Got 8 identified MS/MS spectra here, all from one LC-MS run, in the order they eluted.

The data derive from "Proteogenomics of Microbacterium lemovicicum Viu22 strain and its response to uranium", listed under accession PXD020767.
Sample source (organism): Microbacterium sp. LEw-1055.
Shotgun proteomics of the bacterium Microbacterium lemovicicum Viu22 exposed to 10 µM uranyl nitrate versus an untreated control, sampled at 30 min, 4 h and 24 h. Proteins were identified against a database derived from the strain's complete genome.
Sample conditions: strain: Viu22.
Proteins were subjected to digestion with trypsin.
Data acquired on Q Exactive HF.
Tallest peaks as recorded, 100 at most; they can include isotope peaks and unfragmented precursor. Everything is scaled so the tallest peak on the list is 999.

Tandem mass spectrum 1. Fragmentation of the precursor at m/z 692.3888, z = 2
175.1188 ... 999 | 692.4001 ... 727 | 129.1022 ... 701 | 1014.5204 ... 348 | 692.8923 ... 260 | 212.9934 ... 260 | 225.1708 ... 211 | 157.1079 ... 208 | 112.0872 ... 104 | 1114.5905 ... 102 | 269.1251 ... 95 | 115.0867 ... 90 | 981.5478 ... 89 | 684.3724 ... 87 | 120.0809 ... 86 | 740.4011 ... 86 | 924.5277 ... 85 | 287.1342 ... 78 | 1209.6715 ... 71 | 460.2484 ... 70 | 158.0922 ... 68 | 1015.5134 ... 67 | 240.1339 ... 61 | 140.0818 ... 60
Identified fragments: 175.12 y1 | 157.11 y1-18 | 112.09 imm(R-17) | 1114.59 y10 | 981.55 b9 | 740.40 b6 | 924.53 b8 | 287.13 y2-17 | 1209.67 b11 | 460.25 y4 | 158.09 y1-17
Best hit: RLVQENLAGVER
Probability correct: 0.90
Runners-up: none in contention

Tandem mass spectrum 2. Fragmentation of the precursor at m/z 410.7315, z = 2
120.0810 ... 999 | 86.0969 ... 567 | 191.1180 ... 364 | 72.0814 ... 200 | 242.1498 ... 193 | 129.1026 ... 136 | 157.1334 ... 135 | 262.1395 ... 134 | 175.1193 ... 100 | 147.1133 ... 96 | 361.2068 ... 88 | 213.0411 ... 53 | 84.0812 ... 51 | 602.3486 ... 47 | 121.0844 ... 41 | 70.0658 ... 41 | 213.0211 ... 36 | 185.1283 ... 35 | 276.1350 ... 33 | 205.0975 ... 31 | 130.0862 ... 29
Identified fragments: 120.08 imm(F) | 86.10 imm(L/I) | 191.12 a2 | 72.08 imm(V) | 242.15 int GAI | 129.10 y1-18 | 157.13 int AI-28 | 262.14 y2 | 147.11 y1 | 361.21 y3 | 84.08 imm(K-17) | 602.35 y6 | 121.08 imm(F)+i | 185.13 int AI | 276.14 b3 | 205.10 int FG | 130.09 y1-17
Best hit: AFGAIVDK
Probability correct: 0.99
Runners-up: none in contention

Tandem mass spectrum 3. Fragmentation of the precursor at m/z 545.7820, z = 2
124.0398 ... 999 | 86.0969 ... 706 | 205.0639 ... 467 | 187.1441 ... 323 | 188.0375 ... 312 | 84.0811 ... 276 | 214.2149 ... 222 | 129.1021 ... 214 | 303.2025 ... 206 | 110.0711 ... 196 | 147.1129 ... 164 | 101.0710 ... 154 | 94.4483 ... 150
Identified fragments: 86.10 imm(L/I) | 205.06 b2 | 84.08 imm(K-17) | 129.10 y1-18 | 303.20 y3 | 147.11 y1
Best hit: GM[Oxidation]LGNLADGVK
Probability correct: 0.90
Runners-up: none in contention

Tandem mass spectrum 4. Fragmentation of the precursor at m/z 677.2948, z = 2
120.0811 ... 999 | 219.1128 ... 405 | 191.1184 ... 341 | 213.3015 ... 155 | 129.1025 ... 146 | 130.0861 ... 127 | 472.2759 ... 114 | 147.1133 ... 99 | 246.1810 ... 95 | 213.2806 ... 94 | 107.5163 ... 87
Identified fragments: 120.08 imm(F) | 219.11 b2 | 191.12 a2 | 129.10 y1-18 | 130.09 y1-17 | 472.28 y4 | 147.11 y1 | 246.18 y2
Best hit: FAAAMDDC[Carbamidomethyl]PEVK
Probability correct: 0.90
Runners-up: none in contention

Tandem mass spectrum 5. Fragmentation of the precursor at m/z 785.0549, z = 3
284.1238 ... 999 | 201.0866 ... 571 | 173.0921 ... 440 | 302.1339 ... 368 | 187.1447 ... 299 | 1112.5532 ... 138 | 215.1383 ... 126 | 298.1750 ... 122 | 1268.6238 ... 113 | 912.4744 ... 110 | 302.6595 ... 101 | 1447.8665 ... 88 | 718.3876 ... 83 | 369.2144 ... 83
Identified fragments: 284.12 b3-18 | 201.09 b2 | 173.09 a2 | 302.13 b3 | 187.14 int TL-28 | 1112.55 y10 | 215.14 int TL | 1268.62 y12 | 912.47 y8 | 718.39 y6
Best hit: AETLTAGSPADAGVAEGHMQQALK
Probability correct: 0.90
Runners-up: none in contention

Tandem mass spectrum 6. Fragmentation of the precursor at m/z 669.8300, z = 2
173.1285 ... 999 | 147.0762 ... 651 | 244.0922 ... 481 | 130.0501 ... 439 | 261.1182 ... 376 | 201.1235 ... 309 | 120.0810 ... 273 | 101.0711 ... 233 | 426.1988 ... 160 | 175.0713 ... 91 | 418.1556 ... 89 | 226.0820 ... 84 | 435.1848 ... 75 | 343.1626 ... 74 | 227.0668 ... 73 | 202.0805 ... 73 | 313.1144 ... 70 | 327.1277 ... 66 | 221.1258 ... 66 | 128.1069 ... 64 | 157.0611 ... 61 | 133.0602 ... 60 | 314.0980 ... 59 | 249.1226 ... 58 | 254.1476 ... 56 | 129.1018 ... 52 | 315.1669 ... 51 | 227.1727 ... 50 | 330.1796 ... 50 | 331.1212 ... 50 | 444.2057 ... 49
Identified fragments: 173.13 a2 | 147.08 y1 | 244.09 y2-17 | 130.05 y1-17 | 261.12 y2 | 201.12 b2 | 120.08 imm(F) | 101.07 imm(Q) | 426.20 b5-18 | 175.07 int SS | 418.16 y4-17 | 435.18 y4 | 343.16 int VGDA | 202.08 int SN | 157.06 int SS-18 | 249.12 int TF | 331.12 y3-17 | 444.21 b5
Best hit: TVGDAVTFISSNQ
Probability correct: 0.90
Runners-up: none in contention

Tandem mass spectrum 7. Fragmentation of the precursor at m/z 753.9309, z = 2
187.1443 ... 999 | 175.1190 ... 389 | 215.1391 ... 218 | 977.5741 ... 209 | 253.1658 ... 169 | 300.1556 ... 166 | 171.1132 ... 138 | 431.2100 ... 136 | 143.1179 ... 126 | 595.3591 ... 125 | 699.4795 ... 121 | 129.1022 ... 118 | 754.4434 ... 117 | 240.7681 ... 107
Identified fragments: 187.14 a2 | 175.12 y1 | 215.14 b2 | 977.57 y8 | 171.11 int IG | 431.21 b4 | 143.12 int IG-28 | 699.48 y6
Best hit: TLTDVYDKIGLLR
Probability correct: 0.90
Runners-up: none in contention

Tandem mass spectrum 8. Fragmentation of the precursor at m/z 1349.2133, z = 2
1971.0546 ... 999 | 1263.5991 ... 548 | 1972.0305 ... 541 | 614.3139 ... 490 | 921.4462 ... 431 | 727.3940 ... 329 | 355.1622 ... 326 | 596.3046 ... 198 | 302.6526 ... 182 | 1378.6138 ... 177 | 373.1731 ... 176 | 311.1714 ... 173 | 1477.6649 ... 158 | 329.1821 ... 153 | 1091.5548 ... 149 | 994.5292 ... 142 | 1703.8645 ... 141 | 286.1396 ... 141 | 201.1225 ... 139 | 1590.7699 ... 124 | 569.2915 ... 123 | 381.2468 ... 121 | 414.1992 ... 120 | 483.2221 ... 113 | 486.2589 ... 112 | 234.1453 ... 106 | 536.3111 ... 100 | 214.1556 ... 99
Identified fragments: 1971.05 y20 | 1263.60 y13 | 614.31 b6 | 921.45 y9 | 727.39 b7 | 355.16 b4-18 | 596.30 b6-18 | 1378.61 y14 | 373.17 b4 | 311.17 int SIQ-18 | 329.18 int SIQ | 1091.55 y11 | 1703.86 y17 | 286.14 b3 | 201.12 int SI | 1590.77 y16 | 381.25 int LPAV | 486.26 b5 | 234.15 y2
Best hit: IGDSIQLPAVLLVDGDAVTTDADALSK
Probability correct: 0.90
Runners-up: none in contention